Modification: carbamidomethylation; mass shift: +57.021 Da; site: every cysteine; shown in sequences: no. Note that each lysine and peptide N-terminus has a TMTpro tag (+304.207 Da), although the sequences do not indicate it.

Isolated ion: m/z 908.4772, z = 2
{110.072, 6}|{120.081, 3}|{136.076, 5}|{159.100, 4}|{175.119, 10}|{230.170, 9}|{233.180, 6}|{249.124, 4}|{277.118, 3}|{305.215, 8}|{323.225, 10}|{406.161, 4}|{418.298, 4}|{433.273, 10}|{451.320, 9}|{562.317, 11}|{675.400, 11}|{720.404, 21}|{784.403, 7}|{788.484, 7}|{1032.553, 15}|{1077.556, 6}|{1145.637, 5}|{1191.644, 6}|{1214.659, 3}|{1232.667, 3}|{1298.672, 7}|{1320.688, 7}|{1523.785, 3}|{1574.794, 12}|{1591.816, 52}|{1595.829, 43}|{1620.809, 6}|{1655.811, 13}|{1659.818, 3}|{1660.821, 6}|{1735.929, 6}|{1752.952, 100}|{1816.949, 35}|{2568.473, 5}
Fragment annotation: y(1) +R 175.119, y(6) 784.403, b(1) +Q 433.273, b(2) +E 562.317, b(3) +I 675.400, b(4) +I 788.484, b(6) +ED 1032.553, b(7) +L 1145.637, b(8) +S 1232.667, y(6)-CH4SO 720.404, y(9)-CH4SO 1077.556, b(8)-H2O 1214.659, imm. Y 136.076, whole tag 305.215
Potential peptides:
#1 QEIIEDLSYM[Oxidation]VR | 99%
PTMs: oxidation on M10
Precursor error: -0.6 ppm
Protein: Protein argonaute-1 (LOC103066542, A0A9F2WG70)
Protein positions: 559-570
Order not shown by the fragments: E5-D6, Y9-V11

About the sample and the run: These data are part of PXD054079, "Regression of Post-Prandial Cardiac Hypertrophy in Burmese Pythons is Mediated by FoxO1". The sample is from Python bivittatus. Experimental condition: material: heart ventricle tissue; mixed: pooled feeding timepoints (TMT multiplex). The peptides result from digestion with trypsin. MS/MS acquired on Q Exactive HF-X. Where isotope peaks gave a fragment's charge, it was converted to its singly charged m/z.